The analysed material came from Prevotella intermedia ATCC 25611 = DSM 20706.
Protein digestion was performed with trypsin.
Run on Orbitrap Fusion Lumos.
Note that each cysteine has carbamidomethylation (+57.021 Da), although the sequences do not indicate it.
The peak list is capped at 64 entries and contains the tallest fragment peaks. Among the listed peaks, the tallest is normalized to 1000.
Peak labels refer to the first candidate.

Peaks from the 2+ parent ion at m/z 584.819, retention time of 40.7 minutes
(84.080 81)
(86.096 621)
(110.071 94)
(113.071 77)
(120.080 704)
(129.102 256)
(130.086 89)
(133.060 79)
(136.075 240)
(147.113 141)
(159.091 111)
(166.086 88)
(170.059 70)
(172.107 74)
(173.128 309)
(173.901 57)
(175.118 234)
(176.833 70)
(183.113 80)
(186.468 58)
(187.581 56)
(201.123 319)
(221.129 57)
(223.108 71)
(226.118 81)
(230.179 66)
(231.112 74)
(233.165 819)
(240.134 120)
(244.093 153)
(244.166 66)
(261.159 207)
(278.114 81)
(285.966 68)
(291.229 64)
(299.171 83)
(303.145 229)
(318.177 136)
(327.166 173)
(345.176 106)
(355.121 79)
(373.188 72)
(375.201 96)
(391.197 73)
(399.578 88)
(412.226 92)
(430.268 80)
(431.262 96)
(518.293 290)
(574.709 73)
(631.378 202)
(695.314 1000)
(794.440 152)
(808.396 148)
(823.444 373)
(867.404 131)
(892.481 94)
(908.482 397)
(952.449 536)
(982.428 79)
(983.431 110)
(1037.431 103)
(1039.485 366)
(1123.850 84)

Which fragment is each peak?
Imm-K-NH3 84.08, Imm-L/I 86.10, Imm-F 120.08, y1-H2O 129.10, y1-NH3 130.09, Imm-Y 136.08, y1 147.11, a2 233.17, b2 261.16, y3 318.18, b3 375.20, internal INY 391.20, y4 431.26, y5 518.29, y6 631.38, y7 794.44, b8 908.48

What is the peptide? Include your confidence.
1) FINYISLGNK (almost certain)

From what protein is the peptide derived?
Porin (CTM58_05510, A0A2M8TUI8), residues 208 to 217 (other genes whose proteins hold it: 13).

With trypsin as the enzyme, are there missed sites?
Count: 0.

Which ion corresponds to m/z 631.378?
The m/z 631.378 peak is y6, meaning the last 6 residues (ISLGNK), charge 1+.

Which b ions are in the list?
b2, b3 and b8.